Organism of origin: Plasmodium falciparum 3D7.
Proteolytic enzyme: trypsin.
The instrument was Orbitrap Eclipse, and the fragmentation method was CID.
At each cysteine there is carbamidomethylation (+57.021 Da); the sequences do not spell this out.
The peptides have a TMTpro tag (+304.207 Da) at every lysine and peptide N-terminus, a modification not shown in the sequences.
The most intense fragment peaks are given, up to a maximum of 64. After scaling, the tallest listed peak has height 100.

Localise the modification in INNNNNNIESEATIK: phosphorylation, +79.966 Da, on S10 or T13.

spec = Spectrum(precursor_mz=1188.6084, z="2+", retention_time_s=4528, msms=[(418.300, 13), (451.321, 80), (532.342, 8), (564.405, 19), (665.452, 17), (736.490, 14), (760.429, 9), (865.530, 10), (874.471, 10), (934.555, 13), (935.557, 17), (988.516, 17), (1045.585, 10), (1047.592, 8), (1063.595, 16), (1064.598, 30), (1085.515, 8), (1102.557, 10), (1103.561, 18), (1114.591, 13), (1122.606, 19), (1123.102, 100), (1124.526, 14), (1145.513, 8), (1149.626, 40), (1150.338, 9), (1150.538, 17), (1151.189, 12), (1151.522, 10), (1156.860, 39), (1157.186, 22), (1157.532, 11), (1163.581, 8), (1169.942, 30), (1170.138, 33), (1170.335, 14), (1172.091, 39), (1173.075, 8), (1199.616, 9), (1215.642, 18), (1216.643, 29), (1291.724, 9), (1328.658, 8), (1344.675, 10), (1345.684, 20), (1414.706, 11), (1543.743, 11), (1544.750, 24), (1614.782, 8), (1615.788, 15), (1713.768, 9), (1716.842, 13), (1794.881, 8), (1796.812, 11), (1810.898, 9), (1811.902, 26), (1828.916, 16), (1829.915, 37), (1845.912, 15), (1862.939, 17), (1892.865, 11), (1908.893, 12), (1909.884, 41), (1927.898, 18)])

Ion(s) y3 at 665.452, y4 at 736.490 and y5 at 865.530: match for S10, no match for T13. So it is S10: INNNNNNIES[+79.9663]EATIK.

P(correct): 0.99
Fragment matches:
- y1, 451.321
- y2, 564.405
- b8, 1215.642
- y3, 665.452
- b6, 988.516
- y7-H3PO4, 1063.595
- y4, 736.490
- b1, 418.300
- y6-H3PO4, 934.555
- b9, 1344.675
- y5, 865.530
- b5, 874.471
- b7, 1102.557
- b4, 760.429
- b2, 532.342